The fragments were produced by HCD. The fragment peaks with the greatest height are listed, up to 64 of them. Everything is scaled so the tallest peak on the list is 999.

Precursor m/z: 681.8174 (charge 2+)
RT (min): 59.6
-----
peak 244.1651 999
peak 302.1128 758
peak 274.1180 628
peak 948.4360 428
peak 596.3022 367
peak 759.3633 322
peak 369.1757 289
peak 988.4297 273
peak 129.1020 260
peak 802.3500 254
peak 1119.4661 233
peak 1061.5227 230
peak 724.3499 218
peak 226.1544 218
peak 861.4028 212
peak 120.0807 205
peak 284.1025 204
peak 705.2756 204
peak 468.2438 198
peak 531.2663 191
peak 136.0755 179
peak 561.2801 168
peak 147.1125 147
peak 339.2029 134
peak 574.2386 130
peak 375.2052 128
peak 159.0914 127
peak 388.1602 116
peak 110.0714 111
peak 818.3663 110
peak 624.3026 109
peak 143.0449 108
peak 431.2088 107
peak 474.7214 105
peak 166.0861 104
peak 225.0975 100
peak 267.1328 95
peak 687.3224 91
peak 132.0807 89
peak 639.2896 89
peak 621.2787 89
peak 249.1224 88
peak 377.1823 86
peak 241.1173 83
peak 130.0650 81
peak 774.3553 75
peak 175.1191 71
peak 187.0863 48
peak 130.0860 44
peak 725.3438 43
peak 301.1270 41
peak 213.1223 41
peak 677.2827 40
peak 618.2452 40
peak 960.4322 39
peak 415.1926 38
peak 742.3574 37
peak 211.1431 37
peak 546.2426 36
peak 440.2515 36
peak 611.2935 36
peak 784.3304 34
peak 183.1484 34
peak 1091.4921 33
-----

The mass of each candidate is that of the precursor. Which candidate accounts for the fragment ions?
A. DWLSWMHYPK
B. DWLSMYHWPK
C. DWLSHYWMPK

C. Match counts for b and y ions: 12 for A, 12 for B and 18 for C.

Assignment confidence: 99%
Peaks accounted for:
y1	147.1125
y2	244.1651
y3	375.2052
y4	561.2801
y5	724.3499
y6	861.4028
y6(2+)	431.2088
y7	948.4360
y7(2+)	474.7214
y8	1061.5227
y8(2+)	531.2663
y9(2+)	624.3026
b2	302.1128
b3	415.1926
b5	639.2896
b6	802.3500
b7	988.4297
b8	1119.4661
y1-H2O	129.1020
y1-NH3	130.0860
y2-H2O	226.1544
b2-H2O	284.1025
b5-H2O	621.2787
b6-H2O	784.3304
a2	274.1180
a5	611.2935
a6	774.3553
a7	960.4322
int. SH	225.0975
int. HY	301.1270
int. SHY	388.1602
int. SHYW	574.2386
int. HYWM	618.2452
immonium H	110.0714
immonium Y	136.0755
immonium W	159.0914